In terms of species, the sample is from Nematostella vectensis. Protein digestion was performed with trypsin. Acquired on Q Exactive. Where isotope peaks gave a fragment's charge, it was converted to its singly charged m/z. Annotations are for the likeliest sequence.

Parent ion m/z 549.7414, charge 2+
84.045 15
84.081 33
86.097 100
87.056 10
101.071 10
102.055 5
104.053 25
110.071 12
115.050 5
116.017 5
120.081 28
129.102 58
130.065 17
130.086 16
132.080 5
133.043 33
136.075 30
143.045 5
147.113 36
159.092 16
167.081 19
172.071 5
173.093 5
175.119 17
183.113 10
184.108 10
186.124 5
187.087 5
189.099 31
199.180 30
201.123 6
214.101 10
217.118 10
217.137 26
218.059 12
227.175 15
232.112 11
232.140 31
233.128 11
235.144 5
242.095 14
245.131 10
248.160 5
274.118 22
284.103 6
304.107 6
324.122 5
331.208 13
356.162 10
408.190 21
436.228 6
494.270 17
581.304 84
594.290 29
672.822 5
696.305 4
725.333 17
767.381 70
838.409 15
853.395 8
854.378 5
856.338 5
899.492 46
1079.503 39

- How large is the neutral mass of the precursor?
  1097.468 Da, obtained as 2 × (m/z − 1.00728).

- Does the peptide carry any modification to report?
  Yes, the peptide is modified: carbamidomethylation on C4.

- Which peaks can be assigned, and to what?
  y5+ (581.304), y6+ (767.381), Imm-C(cam) (133.043), y2+ (232.140), Imm-Y (136.075), y4+ (494.270), y1+ (175.119), Imm-W (159.092), y3+ (331.208), a2+ (87.056), b3+ (172.071), b2+ (115.050)

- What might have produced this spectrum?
  GGGC[+57.0215]WSYVGR
Estimated probability: 0.99

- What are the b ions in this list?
  b2 and b3.

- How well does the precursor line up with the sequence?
  Compared with the calculated m/z (549.7429), the error amounts to -2.7 ppm.

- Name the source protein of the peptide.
  Metalloendopeptidase (NEMVEDRAFT_v1g124608, A7SNB7), residues 34 to 43.

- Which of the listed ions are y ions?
  y1, y2, y3, y4, y5 and y6.